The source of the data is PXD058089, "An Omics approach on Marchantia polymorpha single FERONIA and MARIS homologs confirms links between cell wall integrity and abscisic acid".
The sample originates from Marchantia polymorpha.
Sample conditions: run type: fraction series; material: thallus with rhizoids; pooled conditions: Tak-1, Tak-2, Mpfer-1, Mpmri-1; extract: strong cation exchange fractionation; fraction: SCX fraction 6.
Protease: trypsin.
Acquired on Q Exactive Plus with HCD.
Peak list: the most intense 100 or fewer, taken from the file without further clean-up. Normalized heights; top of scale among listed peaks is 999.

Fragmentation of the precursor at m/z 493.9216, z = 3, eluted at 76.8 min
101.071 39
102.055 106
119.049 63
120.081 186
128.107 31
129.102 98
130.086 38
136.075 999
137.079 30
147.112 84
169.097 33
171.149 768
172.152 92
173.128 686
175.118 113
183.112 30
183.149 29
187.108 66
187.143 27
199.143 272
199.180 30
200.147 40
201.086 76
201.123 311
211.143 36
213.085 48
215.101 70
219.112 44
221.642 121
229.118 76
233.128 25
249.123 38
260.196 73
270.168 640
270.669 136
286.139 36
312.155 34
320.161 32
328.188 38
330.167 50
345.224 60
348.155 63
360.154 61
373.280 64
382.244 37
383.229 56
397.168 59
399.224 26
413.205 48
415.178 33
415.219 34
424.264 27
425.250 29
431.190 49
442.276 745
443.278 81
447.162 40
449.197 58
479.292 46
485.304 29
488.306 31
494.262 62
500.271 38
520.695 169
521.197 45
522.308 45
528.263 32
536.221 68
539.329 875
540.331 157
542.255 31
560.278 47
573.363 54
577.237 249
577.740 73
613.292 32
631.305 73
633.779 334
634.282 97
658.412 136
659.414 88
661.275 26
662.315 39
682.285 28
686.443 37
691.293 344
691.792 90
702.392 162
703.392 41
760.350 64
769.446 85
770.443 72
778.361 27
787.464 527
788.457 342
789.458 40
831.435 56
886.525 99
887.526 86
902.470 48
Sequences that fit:
1. TVETFAEYPPLGR 99%
Explained intensity: 52%
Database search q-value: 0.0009
Measured neutral mass: 1478.743 Da
Residues the ladder does not order: T1-V2, T4-F5, L11-G12
Annotation: imm E at 102.055; imm F at 120.081; imm Y at 136.075; imm Y isotope at 137.079; a2 at 173.128; y1 at 175.118; b2-H2O at 183.112; int(PL-CO) at 183.149; int(AE) at 201.086; b2 at 201.123; int(PL) at 211.143; int(FA) at 219.112; y4²⁺ at 221.642; int(VE) at 229.118; int(TF) at 249.123; y5²⁺ at 270.168; y5²⁺ isotope at 270.669; b3-H2O at 312.155; int(TFA) at 320.161; b3 at 330.167; y3 at 345.224; int(FAE) at 348.155; b4-H2O at 413.205; y4-H2O at 424.264; y4-NH3 at 425.250; y4 at 442.276; y4 isotope at 443.278; y5-NH3 at 522.308; y5 at 539.329; y5 isotope at 540.331; b6-H2O at 631.305; y6 at 702.392; y6 isotope at 703.392; b7-H2O at 760.350; b7 at 778.361; y7 at 831.435; y8 at 902.470